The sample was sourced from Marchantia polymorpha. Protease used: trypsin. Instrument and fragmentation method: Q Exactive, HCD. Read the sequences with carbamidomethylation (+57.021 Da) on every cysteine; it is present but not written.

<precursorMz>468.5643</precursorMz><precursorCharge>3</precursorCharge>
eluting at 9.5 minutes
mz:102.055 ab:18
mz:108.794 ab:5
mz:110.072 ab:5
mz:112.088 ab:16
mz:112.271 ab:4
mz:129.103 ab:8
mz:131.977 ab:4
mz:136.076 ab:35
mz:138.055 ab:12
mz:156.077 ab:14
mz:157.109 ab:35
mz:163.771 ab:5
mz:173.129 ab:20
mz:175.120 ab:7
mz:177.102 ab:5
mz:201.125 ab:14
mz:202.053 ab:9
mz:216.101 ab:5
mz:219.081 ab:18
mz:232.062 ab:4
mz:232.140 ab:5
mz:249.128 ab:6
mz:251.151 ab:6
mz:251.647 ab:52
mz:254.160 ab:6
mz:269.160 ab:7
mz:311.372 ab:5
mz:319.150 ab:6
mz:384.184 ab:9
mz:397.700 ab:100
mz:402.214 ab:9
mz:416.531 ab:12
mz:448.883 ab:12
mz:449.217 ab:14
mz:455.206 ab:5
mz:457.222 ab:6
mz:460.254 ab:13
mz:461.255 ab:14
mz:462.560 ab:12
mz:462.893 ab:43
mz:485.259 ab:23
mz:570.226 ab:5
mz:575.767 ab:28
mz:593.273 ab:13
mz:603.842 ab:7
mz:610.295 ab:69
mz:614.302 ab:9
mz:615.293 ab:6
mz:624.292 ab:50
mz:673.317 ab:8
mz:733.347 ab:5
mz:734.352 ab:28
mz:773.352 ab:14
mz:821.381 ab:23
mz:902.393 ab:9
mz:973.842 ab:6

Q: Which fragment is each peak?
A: imm E at 102.055; imm R-NH3 at 112.088; imm Y at 136.076; y1-H2O at 157.109; y1 at 175.120; y2 at 232.140; y5++ at 251.647; b2 at 254.160; y7++ at 397.700; y12+++ at 416.531; y8++ at 455.206; p-H2O+++ at 462.560; p-NH3+++ at 462.893; y5-NH3 at 485.259; y11++ at 575.767; b6-NH3 at 593.273; b6 at 610.295; y6-NH3 at 614.302; b12++ at 615.293; y12++ at 624.292; b7 at 773.352; b8 at 902.393

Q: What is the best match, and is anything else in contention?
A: RPPSGDYEGGRGR (confident)